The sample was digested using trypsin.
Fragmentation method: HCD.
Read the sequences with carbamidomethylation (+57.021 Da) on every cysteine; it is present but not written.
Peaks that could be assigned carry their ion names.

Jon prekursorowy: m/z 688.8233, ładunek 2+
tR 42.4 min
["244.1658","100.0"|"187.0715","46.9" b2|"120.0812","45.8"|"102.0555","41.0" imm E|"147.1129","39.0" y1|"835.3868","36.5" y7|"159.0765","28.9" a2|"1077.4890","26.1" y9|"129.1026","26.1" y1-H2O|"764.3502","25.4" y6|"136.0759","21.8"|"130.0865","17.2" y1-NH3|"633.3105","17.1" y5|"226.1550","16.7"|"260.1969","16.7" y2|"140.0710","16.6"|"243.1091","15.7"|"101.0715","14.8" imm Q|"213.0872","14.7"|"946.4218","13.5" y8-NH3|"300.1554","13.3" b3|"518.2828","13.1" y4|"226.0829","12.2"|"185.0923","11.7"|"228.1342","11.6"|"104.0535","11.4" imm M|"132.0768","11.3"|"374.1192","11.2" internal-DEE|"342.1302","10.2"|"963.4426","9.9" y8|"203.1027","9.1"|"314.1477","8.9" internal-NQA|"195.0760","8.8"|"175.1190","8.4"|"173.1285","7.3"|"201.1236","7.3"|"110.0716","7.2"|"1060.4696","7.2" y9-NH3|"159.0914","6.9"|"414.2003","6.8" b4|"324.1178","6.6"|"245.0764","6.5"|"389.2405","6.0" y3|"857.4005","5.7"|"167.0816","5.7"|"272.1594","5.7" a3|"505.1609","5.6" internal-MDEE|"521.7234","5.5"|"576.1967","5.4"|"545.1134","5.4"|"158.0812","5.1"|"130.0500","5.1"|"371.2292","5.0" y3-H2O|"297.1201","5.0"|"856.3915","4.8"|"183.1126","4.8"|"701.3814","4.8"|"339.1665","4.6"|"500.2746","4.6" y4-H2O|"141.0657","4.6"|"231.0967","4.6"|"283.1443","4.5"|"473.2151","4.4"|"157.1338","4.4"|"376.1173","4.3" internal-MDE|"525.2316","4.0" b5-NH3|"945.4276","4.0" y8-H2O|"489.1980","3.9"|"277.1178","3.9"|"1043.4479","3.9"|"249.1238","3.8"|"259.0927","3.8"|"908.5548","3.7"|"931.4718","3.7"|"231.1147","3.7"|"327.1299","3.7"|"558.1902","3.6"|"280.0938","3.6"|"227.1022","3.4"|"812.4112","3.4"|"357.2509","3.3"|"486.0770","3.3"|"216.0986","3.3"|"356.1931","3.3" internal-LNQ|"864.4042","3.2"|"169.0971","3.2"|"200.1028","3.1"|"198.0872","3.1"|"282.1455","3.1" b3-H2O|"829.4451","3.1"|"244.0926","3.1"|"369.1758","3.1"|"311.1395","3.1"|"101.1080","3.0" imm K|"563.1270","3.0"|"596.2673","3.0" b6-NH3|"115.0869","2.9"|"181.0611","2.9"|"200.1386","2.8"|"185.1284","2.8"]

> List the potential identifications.
DALNQAMDEEIK [99%]

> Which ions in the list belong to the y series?
y1, y2, y3, y4, y5, y6, y7, y8 and y9.

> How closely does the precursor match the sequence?
Since the calculated m/z is 688.8217, the error works out to +2.3 ppm.

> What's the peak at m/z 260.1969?
mz=260.1969; ion=y2; description=the last 2 residues (IK), charge 1+